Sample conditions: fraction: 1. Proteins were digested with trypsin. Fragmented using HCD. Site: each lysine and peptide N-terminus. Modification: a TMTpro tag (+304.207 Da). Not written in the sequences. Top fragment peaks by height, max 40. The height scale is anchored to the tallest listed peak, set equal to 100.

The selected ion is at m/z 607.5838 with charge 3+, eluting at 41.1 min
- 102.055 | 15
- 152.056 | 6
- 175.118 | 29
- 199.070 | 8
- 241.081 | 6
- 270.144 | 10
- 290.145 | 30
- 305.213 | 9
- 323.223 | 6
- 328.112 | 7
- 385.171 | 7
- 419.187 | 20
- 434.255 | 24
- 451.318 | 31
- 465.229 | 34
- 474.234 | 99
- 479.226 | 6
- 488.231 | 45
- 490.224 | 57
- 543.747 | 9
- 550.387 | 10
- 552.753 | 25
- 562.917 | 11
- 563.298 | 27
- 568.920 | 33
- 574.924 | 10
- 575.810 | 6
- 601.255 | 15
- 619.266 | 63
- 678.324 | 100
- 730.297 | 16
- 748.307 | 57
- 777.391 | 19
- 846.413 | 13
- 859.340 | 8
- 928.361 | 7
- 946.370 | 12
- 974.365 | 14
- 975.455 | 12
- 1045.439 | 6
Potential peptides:
1. EEDVS[Phospho]EEEAEDR - 99%
Modifications: phosphorylation on S5
Calculated mass: 1819.7322 Da
Error: -1.4 ppm
Backbone bonds with an ion: 10 of 11
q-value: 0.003
Neutral mass: 1819.730 Da
Identified fragments:
- b3, 678.324
- y5, 619.266
- y4, 490.224
- y6, 748.307
- y2, 290.145
- y1, 175.118
- b2, 563.298
- b1, 434.255
- y3, 419.187
- b4, 777.391
- y6-H2O, 730.297
- y5-H2O, 601.255
- imm. E, 102.055
- b5-H3PO4, 846.413
- y8-H3PO4, 946.370
- b6-H3PO4, 975.455
- p-H3PO4 3+, 574.924
- whole tag, 305.213
- y7-H2O, 859.340
- y9-H3PO4, 1045.439